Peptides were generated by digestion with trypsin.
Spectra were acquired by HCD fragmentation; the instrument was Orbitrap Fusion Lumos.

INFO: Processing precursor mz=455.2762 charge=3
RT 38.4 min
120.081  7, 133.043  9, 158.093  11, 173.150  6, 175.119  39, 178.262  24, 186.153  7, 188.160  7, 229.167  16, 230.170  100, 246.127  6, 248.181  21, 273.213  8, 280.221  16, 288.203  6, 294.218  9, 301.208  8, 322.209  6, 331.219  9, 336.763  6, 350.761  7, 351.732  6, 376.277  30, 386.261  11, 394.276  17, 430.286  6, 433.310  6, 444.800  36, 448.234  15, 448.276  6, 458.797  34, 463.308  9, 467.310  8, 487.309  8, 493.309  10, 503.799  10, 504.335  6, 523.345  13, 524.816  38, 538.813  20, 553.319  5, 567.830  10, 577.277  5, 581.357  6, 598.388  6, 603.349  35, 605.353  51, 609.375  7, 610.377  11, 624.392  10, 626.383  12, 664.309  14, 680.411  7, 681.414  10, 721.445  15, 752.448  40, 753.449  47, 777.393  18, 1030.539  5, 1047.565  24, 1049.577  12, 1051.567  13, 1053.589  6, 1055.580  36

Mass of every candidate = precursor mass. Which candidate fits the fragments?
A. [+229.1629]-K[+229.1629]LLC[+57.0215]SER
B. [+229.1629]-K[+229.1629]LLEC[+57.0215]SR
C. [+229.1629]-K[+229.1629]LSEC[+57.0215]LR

C, that is, [+229.1629]-K[+229.1629]LSEC[+57.0215]LR.

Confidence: very high, 99%
Peak annotations: y1+ = 175.119, y2+ = 288.203, y3+ = 448.234, y4+ = 577.277, y5+ = 664.309, y6+ = 777.393, b1++ = 294.218, b2++ = 350.761, b3++ = 394.276, b4++ = 458.797, b5++ = 538.813, y1-NH3+ = 158.093, immonium C(cam) = 133.043, cleaved tag = 230.170